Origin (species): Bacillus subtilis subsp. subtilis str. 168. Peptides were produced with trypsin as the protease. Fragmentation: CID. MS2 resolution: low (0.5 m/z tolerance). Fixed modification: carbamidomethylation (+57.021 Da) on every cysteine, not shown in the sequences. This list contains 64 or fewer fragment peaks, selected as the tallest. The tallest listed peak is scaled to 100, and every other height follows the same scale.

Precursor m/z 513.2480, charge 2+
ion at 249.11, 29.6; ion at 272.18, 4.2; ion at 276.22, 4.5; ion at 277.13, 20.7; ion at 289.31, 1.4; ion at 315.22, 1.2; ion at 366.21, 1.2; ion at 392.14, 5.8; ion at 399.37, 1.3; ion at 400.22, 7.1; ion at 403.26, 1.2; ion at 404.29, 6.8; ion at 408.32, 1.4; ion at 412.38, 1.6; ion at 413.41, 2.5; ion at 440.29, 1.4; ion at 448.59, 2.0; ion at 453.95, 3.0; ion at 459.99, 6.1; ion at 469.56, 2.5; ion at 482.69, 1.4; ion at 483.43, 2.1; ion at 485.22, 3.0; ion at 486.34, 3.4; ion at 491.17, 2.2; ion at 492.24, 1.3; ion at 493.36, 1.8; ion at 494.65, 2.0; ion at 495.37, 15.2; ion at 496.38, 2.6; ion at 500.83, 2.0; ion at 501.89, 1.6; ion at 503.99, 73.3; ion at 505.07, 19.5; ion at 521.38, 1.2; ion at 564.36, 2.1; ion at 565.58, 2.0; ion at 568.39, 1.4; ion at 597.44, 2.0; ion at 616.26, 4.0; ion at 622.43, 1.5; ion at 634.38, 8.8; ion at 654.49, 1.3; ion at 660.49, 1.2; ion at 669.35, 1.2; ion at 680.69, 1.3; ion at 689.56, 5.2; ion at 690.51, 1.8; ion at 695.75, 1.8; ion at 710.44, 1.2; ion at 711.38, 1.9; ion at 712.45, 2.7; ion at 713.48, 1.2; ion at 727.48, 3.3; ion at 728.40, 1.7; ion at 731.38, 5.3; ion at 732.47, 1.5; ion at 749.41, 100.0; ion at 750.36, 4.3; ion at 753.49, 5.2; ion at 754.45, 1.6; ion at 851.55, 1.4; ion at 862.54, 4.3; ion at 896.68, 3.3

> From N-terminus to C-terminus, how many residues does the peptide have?
The peptide is 8 residues long.

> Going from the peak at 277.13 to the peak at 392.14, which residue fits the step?
The spacing comes out at 115.01. That corresponds to aspartate (D), residue mass 115.03.

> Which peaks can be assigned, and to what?
249.11: a2; 276.22: y2; 277.13: b2; 392.14: b3; 404.29: y3; 503.99: p-H2O^2+; 616.26: y5-H2O; 634.38: y5; 731.38: y6-H2O; 732.47: y6-H2O iso1; 749.41: y6; 750.36: b6; 862.54: y7

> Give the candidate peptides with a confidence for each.
YLDETQTR - 0.99